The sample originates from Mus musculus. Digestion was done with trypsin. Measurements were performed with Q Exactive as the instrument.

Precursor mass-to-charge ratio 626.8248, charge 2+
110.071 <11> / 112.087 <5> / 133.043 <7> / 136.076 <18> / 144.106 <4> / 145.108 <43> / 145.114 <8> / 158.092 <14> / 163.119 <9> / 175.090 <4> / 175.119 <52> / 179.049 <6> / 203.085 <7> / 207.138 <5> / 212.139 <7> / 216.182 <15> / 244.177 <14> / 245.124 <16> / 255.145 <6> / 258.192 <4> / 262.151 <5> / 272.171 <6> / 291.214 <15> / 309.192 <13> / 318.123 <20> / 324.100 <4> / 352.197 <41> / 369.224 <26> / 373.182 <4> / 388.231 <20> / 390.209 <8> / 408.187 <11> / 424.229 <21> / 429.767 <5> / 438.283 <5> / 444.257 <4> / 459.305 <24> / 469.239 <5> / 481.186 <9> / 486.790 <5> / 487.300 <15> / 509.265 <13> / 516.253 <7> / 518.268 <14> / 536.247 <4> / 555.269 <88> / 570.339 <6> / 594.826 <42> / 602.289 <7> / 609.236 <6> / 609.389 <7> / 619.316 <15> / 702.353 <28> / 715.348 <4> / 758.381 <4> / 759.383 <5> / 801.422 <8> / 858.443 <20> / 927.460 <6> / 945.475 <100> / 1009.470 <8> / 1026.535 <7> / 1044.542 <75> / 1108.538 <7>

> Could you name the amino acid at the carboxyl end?
Arginine (R).

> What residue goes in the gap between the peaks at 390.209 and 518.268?
The two peaks differ by 128.059; this matches glutamine (Q), residue mass 128.059.

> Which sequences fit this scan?
[iTRAQ4plex]-VSGVM[Oxidation]TQGASR
Probability: 99%

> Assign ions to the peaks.
175.119 = y1 | 262.151 = y2 | 390.209 = y4 | 518.268 = y5 | 619.316 = y6 | 1009.470 = y10 | 244.177 = b1 | 388.231 = b3 | 487.300 = b4 | 158.092 = y1-NH3 | 245.124 = y2-NH3 | 373.182 = y4-NH3 | 602.289 = y6-NH3 | 702.353 = y7-CH4SO | 801.422 = y8-CH4SO | 858.443 = y9-CH4SO | 945.475 = y10-CH4SO | 570.339 = b5-CH4SO | 216.182 = a1 | 459.305 = a4 | 594.826 = parent-CH4SO^2 | 112.087 = Imm-R-NH3 | 145.108 = whole tag

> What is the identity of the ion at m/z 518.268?
m/z 518.268 = y5; the last 5 residues (QGASR), charge 1+.

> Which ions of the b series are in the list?
b1, b3 and b4.